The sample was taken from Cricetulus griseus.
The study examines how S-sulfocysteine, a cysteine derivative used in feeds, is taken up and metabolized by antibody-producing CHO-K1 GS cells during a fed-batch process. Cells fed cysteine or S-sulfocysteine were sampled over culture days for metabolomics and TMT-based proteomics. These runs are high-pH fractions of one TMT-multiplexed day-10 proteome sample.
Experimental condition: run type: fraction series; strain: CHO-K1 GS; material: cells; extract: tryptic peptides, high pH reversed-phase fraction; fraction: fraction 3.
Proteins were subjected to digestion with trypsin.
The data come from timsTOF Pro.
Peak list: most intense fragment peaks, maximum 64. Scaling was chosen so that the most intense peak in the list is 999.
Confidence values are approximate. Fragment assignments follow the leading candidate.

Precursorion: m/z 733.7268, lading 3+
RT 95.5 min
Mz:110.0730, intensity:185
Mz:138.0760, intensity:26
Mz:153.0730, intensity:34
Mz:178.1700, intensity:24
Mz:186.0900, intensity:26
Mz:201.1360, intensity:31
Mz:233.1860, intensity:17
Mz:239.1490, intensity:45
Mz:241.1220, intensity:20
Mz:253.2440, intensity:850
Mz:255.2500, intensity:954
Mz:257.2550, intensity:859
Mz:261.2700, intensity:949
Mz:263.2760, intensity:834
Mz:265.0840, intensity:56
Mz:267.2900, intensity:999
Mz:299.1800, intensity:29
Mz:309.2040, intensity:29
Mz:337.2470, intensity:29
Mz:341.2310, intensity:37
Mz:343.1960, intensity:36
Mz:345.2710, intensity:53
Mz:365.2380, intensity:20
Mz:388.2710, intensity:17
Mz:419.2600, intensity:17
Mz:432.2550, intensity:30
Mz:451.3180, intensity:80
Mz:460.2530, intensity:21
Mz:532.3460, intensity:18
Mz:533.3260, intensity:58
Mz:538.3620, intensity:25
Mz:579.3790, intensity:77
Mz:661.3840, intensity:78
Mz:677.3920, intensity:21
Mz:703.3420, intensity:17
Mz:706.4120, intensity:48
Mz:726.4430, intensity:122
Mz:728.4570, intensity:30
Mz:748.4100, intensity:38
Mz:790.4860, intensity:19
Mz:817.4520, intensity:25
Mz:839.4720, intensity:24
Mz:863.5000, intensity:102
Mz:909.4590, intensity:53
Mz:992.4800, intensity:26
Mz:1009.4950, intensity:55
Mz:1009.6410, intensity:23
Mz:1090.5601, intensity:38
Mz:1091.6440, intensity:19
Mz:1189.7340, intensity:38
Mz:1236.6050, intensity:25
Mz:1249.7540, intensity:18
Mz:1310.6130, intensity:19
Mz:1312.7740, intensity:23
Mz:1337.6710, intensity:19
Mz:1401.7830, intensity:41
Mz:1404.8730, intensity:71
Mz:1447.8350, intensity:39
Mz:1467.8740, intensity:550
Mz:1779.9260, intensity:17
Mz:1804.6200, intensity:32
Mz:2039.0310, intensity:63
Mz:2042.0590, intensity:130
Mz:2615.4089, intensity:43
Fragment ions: [(110.07, "imm H"), (432.26, "y4^2"), (451.32, "y1"), (533.33, "b2"), (579.38, "y2"), (661.38, "b3"), (726.44, "y3"), (748.41, "b4"), (863.50, "y4"), (992.48, "b6-NH3"), (1009.50, "b6"), (1090.56, "b7-H2O"), (1779.93, "y12")]
Possible sequences: {"[TMTpro]-DIQSC[Carbamidomethyl]TVEVHFQK[TMTpro]": 0.90}
Modifications: a TMTpro tag on the N-terminus, carbamidomethylation on C5 and a TMTpro tag on K13; Formula: C84[13C]14H157N21[15N]4O29S; Calculated monoisotopic mass: 2198.1651 Da; Precursor error: -3.0 ppm; Bond coverage: 9 of 12; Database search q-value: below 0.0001; Order not shown by the fragments: C5-T6, V7-V9